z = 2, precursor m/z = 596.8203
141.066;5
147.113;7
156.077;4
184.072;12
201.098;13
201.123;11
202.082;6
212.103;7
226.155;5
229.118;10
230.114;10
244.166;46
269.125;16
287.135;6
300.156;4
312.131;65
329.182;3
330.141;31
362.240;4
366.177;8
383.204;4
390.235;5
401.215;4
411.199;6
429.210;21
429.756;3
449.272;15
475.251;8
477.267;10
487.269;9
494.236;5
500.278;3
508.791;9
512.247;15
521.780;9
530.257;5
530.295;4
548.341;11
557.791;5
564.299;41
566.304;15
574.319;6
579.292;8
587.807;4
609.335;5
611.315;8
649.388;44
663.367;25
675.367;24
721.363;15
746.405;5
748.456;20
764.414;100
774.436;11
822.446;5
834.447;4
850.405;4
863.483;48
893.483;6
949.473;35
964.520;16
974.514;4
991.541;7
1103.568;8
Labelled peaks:
* 147.113 = y_1
* 201.123 = a_2
* 226.155 = y_2-H2O
* 229.118 = b_2
* 244.166 = y_2
* 300.156 = b_3
* 366.177 = internal HID
* 609.335 = y_5
* 721.363 = b_7
* 822.446 = y_7
* 834.447 = b_8
* 893.483 = y_8
* 949.473 = b_9
* 964.520 = y_9
First choice: VEAANVHIDPK (near certain, 99%)
Modified residues: none
Elemental formula: C52H85N15O17
Precursor error: +1.1 ppm
Explained intensity: 20%
From protein: Cadherin-11 (CDH11, P55287)
Residues: 347-357
Taxon: Homo sapiens
Residues the ladder does not order: V1-E2, N5-V6

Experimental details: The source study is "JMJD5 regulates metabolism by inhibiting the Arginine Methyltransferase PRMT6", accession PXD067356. Species listed for the study: Homo sapiens and Mus musculus. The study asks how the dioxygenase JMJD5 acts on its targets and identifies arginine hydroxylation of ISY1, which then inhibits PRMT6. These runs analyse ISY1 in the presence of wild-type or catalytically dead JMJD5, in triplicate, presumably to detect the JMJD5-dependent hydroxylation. Recorded for this sample: genotype: JMJD5 catalytically dead mutant. enzyme=trypsin. Fragmentation by HCD; spectra measured on Orbitrap Fusion Lumos.